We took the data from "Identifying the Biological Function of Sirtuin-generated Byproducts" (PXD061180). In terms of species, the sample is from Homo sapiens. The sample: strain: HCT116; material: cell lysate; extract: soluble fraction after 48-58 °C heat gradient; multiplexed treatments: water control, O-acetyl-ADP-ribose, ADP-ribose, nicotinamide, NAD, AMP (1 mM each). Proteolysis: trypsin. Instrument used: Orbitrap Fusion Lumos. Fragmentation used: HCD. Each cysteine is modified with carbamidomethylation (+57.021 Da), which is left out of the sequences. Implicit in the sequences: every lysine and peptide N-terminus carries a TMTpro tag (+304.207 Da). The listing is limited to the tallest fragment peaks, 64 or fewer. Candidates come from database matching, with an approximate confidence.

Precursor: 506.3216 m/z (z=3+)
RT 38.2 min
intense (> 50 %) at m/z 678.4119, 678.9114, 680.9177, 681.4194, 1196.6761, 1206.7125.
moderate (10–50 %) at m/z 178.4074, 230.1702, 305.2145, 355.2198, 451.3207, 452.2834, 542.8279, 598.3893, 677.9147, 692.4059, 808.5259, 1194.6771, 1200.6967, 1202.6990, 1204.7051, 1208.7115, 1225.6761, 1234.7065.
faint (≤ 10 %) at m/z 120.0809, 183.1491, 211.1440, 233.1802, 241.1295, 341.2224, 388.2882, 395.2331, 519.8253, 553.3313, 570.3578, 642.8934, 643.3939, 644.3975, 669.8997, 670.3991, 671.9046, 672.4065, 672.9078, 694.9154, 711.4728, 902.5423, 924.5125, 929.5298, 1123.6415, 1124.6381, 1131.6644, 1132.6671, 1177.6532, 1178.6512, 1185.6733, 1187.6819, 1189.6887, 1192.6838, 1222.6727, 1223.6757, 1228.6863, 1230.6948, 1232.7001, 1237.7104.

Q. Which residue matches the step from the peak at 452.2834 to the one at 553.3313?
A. The gap is 101.0479, which matches threonine (T), residue mass 101.0477.

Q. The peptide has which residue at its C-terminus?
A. That is lysine (K).

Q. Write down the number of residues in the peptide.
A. Residues: 7.

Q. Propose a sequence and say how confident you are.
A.
1) FTRPLFK, secure

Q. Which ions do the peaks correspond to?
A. 120.0809 imm(F) | 305.2145 whole tag | 355.2198 b(3)++ | 395.2331 b(4)-NH3++ | 451.3207 y(1) | 452.2834 b(1) | 553.3313 b(2) | 598.3893 y(2) | 692.4059 b(3)-NH3 | 711.4728 y(3) | 808.5259 y(4) | 902.5423 b(5)-NH3

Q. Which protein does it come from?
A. Leukotriene A-4 hydrolase (LTA4H, P09960), residues 567 to 573.

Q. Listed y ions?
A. y1, y2, y3 and y4.

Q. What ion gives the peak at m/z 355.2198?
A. m/z 355.2198: b(3)++, the first 3 residues (FTR), charge 2+.